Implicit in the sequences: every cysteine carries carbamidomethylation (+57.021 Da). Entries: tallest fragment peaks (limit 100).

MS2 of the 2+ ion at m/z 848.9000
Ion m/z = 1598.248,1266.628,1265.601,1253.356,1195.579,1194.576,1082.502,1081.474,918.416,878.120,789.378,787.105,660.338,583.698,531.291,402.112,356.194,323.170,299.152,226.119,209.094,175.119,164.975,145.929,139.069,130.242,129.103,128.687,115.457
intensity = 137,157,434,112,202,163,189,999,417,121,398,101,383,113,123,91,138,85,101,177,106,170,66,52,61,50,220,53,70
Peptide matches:
* ARGM(ox)ALYEEEQVER	probable
Elemental formula: C70H113N21O26S
Monoisotopic mass: 1695.7886 Da
Share of listed intensity explained: 60%
Source protein: Rabphilin-3A (RPH3A, Q9Y2J0)
Residues: 531-544
Taxon: Homo sapiens
Measured neutral mass: 1695.785 Da
Order not fixed by the main ion series: A1-M4, Q11-E13
Marked peaks: 1081.474 = y8 | 1265.601 = y10 | 918.416 = y7 | 789.378 = y6 | 660.338 = y5 | 1195.579 = y9 M+1 | 175.119 = y1 | 1194.576 = y9 | 531.291 = y4

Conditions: Species sampled: Homo sapiens. Fragmentation | HCD.